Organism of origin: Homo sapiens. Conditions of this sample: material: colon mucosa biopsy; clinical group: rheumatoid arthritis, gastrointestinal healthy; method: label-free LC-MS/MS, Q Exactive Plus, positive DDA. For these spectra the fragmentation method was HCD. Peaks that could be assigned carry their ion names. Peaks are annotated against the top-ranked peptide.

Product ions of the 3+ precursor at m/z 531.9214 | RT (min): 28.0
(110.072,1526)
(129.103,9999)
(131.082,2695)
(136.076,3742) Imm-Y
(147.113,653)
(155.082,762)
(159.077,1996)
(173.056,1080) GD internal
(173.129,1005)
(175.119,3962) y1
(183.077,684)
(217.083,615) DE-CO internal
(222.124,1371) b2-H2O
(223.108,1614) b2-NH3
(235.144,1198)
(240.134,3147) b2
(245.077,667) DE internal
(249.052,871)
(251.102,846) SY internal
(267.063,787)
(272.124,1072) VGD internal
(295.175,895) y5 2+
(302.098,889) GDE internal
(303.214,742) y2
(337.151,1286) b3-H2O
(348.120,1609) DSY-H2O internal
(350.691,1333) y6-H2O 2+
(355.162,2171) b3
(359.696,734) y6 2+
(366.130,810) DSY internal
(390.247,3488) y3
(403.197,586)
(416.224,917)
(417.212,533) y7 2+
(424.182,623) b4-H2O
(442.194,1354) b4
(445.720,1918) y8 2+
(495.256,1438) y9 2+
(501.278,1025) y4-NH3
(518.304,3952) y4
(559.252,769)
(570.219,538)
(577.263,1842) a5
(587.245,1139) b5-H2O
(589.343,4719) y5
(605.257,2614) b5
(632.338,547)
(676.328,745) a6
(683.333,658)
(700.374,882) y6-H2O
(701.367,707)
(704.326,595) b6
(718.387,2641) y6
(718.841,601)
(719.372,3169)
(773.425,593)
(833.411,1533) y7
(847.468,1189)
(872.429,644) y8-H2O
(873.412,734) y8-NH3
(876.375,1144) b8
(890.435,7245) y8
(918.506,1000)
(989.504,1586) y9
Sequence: (pyro)-QKDSYVGDEAQSKR
Conf.: 99%
Modified residues: cyclisation to pyroglutamate on the N-terminus
Theoretical neutral mass: 1592.7431 Da
Error: -0.4 ppm
Cleavages seen: 12 of 13
Observed mass: 1592.742 Da